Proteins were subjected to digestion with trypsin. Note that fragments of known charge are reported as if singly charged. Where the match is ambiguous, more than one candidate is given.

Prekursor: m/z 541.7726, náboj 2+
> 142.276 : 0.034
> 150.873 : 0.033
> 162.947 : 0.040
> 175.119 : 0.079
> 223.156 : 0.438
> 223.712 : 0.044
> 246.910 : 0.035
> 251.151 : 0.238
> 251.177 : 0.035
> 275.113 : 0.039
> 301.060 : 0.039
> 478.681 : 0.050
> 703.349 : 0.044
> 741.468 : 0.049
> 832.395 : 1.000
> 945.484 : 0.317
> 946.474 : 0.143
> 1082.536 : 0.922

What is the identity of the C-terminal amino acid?
R, that is, arginine.

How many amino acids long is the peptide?
Length: 8 residues.

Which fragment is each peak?
* 175.119 = y(1) +R
* 703.349 = y(5)
* 832.395 = y(6) +E
* 945.484 = y(7) +I
* 251.151 = b(2) +HI
* 223.156 = a(2)
* 1082.536 = precursor

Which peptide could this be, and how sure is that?
HIEEYVHR
Confidence: 98%